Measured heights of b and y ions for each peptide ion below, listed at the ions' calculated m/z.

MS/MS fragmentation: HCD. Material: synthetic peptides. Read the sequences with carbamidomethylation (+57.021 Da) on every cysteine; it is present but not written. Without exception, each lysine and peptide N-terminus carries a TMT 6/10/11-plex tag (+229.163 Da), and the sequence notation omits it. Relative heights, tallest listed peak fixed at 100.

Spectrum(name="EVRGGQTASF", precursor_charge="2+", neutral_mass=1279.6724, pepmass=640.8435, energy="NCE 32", productMz=np.array([253.118, 479.269, 514.788, 558.304, 922.474]), h=np.array([67, 33, 67, 100, 33]), ann=["y2", "b7 2+", "b8 2+", "b9 2+", "y9"])

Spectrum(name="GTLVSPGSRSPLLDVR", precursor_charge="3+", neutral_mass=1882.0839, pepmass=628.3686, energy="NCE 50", productMz=np.array([175.119, 274.187, 287.192, 388.239, 501.323, 542.819, 586.335, 600.392, 615.382, 687.424, 691.404, 712.435, 799.467, 841.498, 928.530, 1196.675, 1381.800, 1382.775]), h=np.array([64, 100, 9, 34, 37, 2, 1, 18, 1, 13, 1, 4, 2, 1, 1, 1, 1, 1]), ann=["y1", "y2", "b1", "b2", "b3", "b9 2+", "b10 2+", "b4", "y5", "b5", "b12 2+", "y6", "y7", "b7", "b8", "y11", "b12", "y13"])

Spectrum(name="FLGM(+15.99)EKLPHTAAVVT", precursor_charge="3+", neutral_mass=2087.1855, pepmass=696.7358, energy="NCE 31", productMz=np.array([120.066, 219.134, 561.324, 590.844, 633.393, 647.386, 764.442, 850.484, 886.003, 935.537]), h=np.array([5, 14, 100, 19, 10, 76, 19, 5, 14, 10]), ann=["y1", "y2", "y6", "b6 2+", "y10 2+", "b7 2+", "b9 2+", "b11 2+", "b12 2+", "b13 2+"])

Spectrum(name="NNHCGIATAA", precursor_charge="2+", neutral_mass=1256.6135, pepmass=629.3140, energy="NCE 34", productMz=np.array([161.092, 262.140, 333.177, 406.687, 458.256, 463.229, 498.748, 549.272, 584.790, 595.315, 755.346, 812.367, 925.451, 996.488]), h=np.array([8, 3, 2, 100, 7, 88, 65, 17, 11, 24, 7, 9, 10, 8]), ann=["y2", "y3", "y4", "b5 2+", "b2", "b6 2+", "b7 2+", "b8 2+", "b9 2+", "b3", "b4", "b5", "b6", "b7"])

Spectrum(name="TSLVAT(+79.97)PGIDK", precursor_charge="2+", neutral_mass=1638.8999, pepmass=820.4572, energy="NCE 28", productMz=np.array([331.218, 376.276, 418.250, 491.303, 531.334, 604.387, 630.402, 661.408, 701.440, 758.461, 1010.512, 1264.639]), h=np.array([11, 52, 8, 9, 18, 3, 25, 5, 14, 100, 2, 4]), ann=["b1", "y1", "b2", "y2", "b3", "y3", "b4", "y4", "b5", "y5", "y7", "b10"])

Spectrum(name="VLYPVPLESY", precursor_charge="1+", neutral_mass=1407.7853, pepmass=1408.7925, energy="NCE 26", productMz=np.array([329.239, 442.323, 605.386, 608.293, 702.439, 801.507, 804.414, 967.477, 1011.644, 1080.561, 1140.687, 1227.719]), h=np.array([7, 18, 68, 26, 8, 100, 20, 12, 11, 6, 17, 9]), ann=["b1", "b2", "b3", "y5", "b4", "b5", "y7", "y8", "b7", "y9", "b8", "b9"])

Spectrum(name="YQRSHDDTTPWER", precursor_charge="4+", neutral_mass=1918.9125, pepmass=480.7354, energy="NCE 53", productMz=np.array([175.119, 294.150, 301.166, 304.162, 339.200, 339.509, 377.851, 382.716, 393.234, 451.246, 490.241, 508.759, 521.292, 566.273, 587.294, 677.393, 688.341, 764.425]), h=np.array([100, 7, 4, 31, 36, 8, 5, 16, 32, 22, 57, 23, 18, 21, 50, 3, 1, 4]), ann=["y1", "y4 2+", "b5 3+", "y2", "b3 2+", "b6 3+", "b7 3+", "b4 2+", "b1", "b5 2+", "y3", "b6 2+", "b2", "b7 2+", "y4", "b3", "y5", "b4"])

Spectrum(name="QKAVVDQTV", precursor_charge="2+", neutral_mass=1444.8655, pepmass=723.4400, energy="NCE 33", productMz=np.array([219.134, 347.193, 443.300, 492.834, 550.347, 614.377, 664.901, 786.524, 885.592, 984.661, 1088.651, 1099.688, 1227.746]), h=np.array([5, 1, 17, 18, 100, 45, 38, 3, 5, 4, 1, 4, 1]), ann=["y2", "y3", "b4 2+", "b5 2+", "b6 2+", "b7 2+", "b8 2+", "b3", "b4", "b5", "y8", "b6", "b7"])

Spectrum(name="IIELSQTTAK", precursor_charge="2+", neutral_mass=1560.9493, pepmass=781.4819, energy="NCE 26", productMz=np.array([343.254, 376.276, 447.313, 456.338, 548.361, 585.381, 649.408, 698.465, 777.467, 785.497, 864.499, 913.556, 977.583, 1014.603, 1106.625, 1219.710]), h=np.array([100, 43, 29, 57, 29, 71, 43, 57, 29, 29, 71, 29, 43, 14, 43, 71]), ann=["b1", "y1", "y2", "b2", "y3", "b3", "y4", "b4", "y5", "b5", "y6", "b6", "y7", "b7", "y8", "y9"])